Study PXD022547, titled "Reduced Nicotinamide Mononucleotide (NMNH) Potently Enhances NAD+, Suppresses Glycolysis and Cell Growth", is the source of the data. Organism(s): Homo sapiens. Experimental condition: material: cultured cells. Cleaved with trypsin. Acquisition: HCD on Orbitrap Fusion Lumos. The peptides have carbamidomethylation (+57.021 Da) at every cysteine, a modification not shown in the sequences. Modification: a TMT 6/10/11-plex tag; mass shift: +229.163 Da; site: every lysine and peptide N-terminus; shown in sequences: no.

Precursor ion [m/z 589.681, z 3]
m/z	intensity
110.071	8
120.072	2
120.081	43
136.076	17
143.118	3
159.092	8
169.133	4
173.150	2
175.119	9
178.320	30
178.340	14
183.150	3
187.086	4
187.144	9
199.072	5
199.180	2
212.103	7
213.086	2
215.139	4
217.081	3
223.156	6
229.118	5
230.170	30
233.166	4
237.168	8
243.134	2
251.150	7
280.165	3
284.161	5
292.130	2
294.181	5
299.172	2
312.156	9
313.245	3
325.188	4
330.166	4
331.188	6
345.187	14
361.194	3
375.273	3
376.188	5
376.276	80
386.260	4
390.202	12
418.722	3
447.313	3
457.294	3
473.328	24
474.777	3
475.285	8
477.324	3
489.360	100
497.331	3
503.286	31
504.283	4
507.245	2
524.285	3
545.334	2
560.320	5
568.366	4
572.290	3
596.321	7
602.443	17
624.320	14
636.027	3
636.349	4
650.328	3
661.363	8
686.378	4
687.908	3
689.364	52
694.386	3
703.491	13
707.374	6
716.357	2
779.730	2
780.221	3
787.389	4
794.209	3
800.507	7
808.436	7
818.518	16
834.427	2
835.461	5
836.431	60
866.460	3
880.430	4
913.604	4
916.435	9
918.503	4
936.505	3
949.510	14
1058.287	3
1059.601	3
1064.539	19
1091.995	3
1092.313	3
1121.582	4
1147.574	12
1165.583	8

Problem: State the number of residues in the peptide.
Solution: It has 10 residues.

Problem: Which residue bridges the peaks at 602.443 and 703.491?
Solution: That is a gap of 101.048, so it matches threonine (T) (residue mass 101.048).

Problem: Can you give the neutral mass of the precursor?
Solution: The value is 1766.021 Da, the product of (m/z − 1.00728) and 3.

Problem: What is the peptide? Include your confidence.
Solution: CIWFLDTLIK, probability 99%

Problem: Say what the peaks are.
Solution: y(1) 376.28; y(2) 489.36; y(3) 602.44; y(4) 703.49; y(5) 818.52; b(1) 390.20; b(2) 503.29; b(3) 689.36; b(4) 836.43; b(5) 949.51; b(6) 1064.54; b(7) 1165.58; y(5)-H2O 800.51; y(6)-H2O++ 457.29; b(7)-H2O 1147.57; a(2) 475.29; a(3) 661.36; a(4) 808.44; TL-CO internal 187.14; DT-H2O internal 199.07; TL internal 215.14; DT internal 217.08; LD internal 229.12; LDT-H2O internal 312.16; LDT internal 330.17; FLD internal 376.19; IWFL internal 560.32; imm(F) 120.08; imm(W) 159.09; cleaved tag 230.17